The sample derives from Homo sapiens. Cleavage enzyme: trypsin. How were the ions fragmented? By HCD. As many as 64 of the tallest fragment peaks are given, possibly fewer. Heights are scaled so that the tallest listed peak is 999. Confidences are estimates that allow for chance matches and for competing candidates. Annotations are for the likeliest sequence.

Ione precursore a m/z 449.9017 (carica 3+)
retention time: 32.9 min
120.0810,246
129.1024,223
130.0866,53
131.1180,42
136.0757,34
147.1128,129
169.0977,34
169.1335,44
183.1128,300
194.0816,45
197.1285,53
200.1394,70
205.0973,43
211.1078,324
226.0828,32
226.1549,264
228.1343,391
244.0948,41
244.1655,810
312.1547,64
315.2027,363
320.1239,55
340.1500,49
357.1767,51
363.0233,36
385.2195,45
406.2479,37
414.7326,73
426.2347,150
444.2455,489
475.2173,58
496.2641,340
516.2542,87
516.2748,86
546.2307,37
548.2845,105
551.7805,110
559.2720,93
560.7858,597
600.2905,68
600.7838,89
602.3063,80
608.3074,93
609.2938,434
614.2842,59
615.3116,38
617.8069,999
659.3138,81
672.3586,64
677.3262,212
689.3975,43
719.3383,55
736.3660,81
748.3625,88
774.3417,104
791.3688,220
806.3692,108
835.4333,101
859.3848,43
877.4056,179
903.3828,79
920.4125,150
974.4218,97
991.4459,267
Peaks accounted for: 147.11 [y1] | 244.17 [y2] | 315.20 [y3] | 444.25 [y4] | 559.27 [y5] | 672.36 [y6] | 414.73 [y7^2] | 496.26 [y8^2] | 560.79 [y9^2] | 617.81 [y10^2] | 228.13 [b2] | 357.18 [b3] | 129.10 [y1-H2O] | 130.09 [y1-NH3] | 226.15 [y2-H2O] | 426.23 [y4-H2O] | 551.78 [y9-H2O^2] | 609.29 [y10-NH3^2] | 211.11 [b2-NH3] | 340.15 [b3-NH3] | 659.31 [b5-NH3] | 200.14 [a2] | 169.10 [int(AP)] | 226.08 [int(NE-H2O)] | 244.09 [int(NE)] | 385.22 [int(RLD)] | 548.28 [int(YRLD)] | 136.08 [immonium Y]
Assignment: LNEYRLDEAPK (99%)
PTMs: none; Chemical formula: C59H94N16O20; Monoisotopic mass: 1346.6830 Da; Precursor error: +0.2 ppm; Taxon: Homo sapiens; Observed mass: 1346.683 Da; Order not fixed by the main ion series: none